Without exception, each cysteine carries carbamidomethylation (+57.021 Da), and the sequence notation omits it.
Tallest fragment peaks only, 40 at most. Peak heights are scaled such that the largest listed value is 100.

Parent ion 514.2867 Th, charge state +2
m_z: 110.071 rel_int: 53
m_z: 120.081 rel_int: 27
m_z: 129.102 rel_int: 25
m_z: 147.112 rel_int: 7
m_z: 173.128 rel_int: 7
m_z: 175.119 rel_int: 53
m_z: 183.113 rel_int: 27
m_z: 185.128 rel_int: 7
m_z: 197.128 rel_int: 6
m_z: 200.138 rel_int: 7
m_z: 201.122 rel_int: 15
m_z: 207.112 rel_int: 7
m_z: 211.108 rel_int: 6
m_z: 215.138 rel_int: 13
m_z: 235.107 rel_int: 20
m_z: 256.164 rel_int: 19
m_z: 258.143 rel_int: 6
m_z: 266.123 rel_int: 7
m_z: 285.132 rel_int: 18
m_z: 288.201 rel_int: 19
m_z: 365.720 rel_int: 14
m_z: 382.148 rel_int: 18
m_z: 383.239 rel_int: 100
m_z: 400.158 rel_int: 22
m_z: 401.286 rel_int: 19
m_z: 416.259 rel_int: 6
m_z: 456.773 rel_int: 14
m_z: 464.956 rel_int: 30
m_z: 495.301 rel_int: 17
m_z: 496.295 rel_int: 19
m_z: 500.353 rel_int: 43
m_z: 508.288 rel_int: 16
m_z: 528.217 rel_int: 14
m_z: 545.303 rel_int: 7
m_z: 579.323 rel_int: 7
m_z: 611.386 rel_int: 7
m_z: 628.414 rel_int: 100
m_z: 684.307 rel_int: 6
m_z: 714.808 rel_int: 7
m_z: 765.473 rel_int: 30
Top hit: DFHQVIIR
Conf.: near certain
Modified residues: none; Formula: C47H74N14O12; Calculated mass: 1026.5611 Da; Share of listed intensity explained: 67%; Bond coverage: 7 of 7; Protein: Probable serine carboxypeptidase CPVL (CPVL, Q9H3G5); Protein positions: 437-444; Precursor neutral mass: 1026.559 Da
Matched peaks:
m_z: 110.071 rel_int: 53 label: H immonium
m_z: 120.081 rel_int: 27 label: F immonium
m_z: 129.102 rel_int: 25 label: none
m_z: 147.112 rel_int: 7 label: none
m_z: 173.128 rel_int: 7 label: none
m_z: 175.119 rel_int: 53 label: y1
m_z: 183.113 rel_int: 27 label: none
m_z: 185.128 rel_int: 7 label: none
m_z: 197.128 rel_int: 6 label: none
m_z: 200.138 rel_int: 7 label: none
m_z: 201.122 rel_int: 15 label: none
m_z: 207.112 rel_int: 7 label: none
m_z: 211.108 rel_int: 6 label: none
m_z: 215.138 rel_int: 13 label: none
m_z: 235.107 rel_int: 20 label: a2
m_z: 256.164 rel_int: 19 label: none
m_z: 258.143 rel_int: 6 label: none
m_z: 266.123 rel_int: 7 label: int(HQ)
m_z: 285.132 rel_int: 18 label: int(FH)
m_z: 288.201 rel_int: 19 label: y2
m_z: 365.720 rel_int: 14 label: none
m_z: 382.148 rel_int: 18 label: b3-H2O
m_z: 383.239 rel_int: 100 label: y6(2+)
m_z: 400.158 rel_int: 22 label: b3
m_z: 401.286 rel_int: 19 label: y3
m_z: 416.259 rel_int: 6 label: none
m_z: 456.773 rel_int: 14 label: y7(2+)
m_z: 464.956 rel_int: 30 label: none
m_z: 495.301 rel_int: 17 label: none
m_z: 496.295 rel_int: 19 label: none
m_z: 500.353 rel_int: 43 label: y4
m_z: 508.288 rel_int: 16 label: none
m_z: 528.217 rel_int: 14 label: b4
m_z: 545.303 rel_int: 7 label: none
m_z: 579.323 rel_int: 7 label: none
m_z: 611.386 rel_int: 7 label: y5-NH3
m_z: 628.414 rel_int: 100 label: y5
m_z: 684.307 rel_int: 6 label: none
m_z: 714.808 rel_int: 7 label: none
m_z: 765.473 rel_int: 30 label: y6

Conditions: The material is from Homo sapiens. Fragmentation was carried out by HCD.